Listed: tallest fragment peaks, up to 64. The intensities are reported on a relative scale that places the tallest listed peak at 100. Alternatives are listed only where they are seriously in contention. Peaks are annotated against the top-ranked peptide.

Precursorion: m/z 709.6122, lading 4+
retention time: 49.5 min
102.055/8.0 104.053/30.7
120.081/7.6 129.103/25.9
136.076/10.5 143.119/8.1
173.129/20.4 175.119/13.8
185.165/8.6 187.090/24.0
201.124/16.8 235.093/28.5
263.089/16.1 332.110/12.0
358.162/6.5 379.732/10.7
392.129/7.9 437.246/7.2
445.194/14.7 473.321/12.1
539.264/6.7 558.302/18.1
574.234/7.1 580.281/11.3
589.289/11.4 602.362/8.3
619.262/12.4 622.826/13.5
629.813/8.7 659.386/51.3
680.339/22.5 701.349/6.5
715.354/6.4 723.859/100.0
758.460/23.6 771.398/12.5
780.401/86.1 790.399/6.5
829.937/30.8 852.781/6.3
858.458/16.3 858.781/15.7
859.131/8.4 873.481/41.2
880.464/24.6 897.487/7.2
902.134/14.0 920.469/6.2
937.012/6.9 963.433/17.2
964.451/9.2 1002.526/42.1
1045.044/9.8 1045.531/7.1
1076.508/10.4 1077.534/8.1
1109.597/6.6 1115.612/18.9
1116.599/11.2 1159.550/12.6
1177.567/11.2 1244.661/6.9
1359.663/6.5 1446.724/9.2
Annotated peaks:
y1 +R 175.119
y4 +GLK 473.321
y5 +E 602.362
y6 +G 659.386
y7 +V 758.460
y7++ 379.732
y8 +D 873.481
y8++ 437.246
y9 +E 1002.526
y10 +L 1115.612
y10++ 558.302
y11 +E 1244.661
y11++ 622.826
y12 +D 1359.663
y12++ 680.339
y13 +S 1446.724
y13++ 723.859
y14++ +L 780.401
y15++ +V 829.937
y16++ +T 880.464
y17++ +I 937.012
y19++ +SE 1045.044
y23+++ 858.458
y24+++ +M 902.134
b2 +MM 263.089
b3 +E 392.129
b5 +NL 619.262
b8 +KSE 963.433
b9 +I 1076.508
b10 +T 1177.567
b10++ 589.289
y13-NH3++ 715.354
y14-H2O++ 771.398
b10-H2O 1159.550
b10-H2O++ 580.281
b11-H2O++ 629.813
a2 235.093
int(TV-CO) 173.129
int(TV) 201.124
int(SDE) 332.110
int(DEL) 358.162
int(LSDE) 445.194
immonium E 102.055
immonium M 104.053
ID: MMENLKSEITVLSDELEDVGEGLKR
Assignment confidence: 99%
Elemental formula: C119H203N31O44S2
Precursor error: +5.5 ppm
Explained intensity: 82%
Bonds covered: 20 of 24
Organism: Methanococcus maripaludis
Observed mass: 2834.420 Da
Residues the ladder does not order: N4-L5, S7-E8, G22-K24

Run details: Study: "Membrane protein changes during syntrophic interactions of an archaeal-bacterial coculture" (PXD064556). Species listed for the study: Nitratidesulfovibrio vulgaris str. Hildenborough and Methanococcus maripaludis S2. Experimental condition: treatment: monoculture; material: whole cells; medium: CCMA medium, anaerobic, 37 °C; time: stationary phase. Proteolytic enzyme: trypsin. Acquisition details: instrument Orbitrap Exploris 480, fragmentation HCD.